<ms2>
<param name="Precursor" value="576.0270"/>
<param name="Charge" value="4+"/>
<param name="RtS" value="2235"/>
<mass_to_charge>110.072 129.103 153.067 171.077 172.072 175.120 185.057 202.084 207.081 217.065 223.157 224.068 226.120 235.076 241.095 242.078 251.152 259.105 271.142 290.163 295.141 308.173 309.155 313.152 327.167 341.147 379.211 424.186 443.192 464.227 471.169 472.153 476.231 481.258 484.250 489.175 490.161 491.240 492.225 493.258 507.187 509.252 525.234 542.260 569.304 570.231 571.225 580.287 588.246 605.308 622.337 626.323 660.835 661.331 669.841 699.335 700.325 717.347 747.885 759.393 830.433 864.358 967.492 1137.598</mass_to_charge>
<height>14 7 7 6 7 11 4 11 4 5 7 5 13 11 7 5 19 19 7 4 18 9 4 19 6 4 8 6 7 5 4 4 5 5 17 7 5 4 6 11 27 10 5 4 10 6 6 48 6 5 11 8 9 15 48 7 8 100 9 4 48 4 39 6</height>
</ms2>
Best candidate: M[+15.9949]STNGVSNGVSNGLHLHSNGFR
Estimated confidence: 0.99
Modifications: oxidation on M1
Elemental formula: C94H149N33O33S
Theoretical neutral mass: 2300.0716 Da
Mass error: +3.2 ppm
Intensity explained: 77%
Species: Homo sapiens
Residues the ladder does not order: M1-S2, T3-G5, V6-N8, G13-L14, G20-F21
Assigned peaks: 175.120 -> y1+, 379.211 -> y3+, 493.258 -> y4+, 580.287 -> y5+, 717.347 -> y6+, 830.433 -> y7+, 967.492 -> y8+, 484.250 -> y8++, 1137.598 -> y10+, 569.304 -> y10++, 626.323 -> y11++, 669.841 -> y12++, 747.885 -> y14++, 235.076 -> b2+, 507.187 -> b5+, 864.358 -> b9+, 476.231 -> y4-NH3+, 699.335 -> y6-H2O+, 700.325 -> y6-NH3+, 660.835 -> y12-H2O++, 661.331 -> y12-NH3++, 171.077 -> b2-CH4SO+, 217.065 -> b2-H2O+, 443.192 -> b5-CH4SO+, 489.175 -> b5-H2O+, 490.161 -> b5-NH3+, 542.260 -> b6-CH4SO+, 588.246 -> b6-H2O+, 207.081 -> a2+, 172.072 -> int NG, 202.084 -> int SN, 223.157 -> int LH-CO, 241.095 -> int SNG-H2O, 251.152 -> int LH, 259.105 -> int SNG, 271.142 -> int NGV, 308.173 -> int GLH, 110.072 -> Imm-H

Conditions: The biological source of the sample is Homo sapiens. The proteins had been digested by trypsin. Note that fragmentation was by HCD.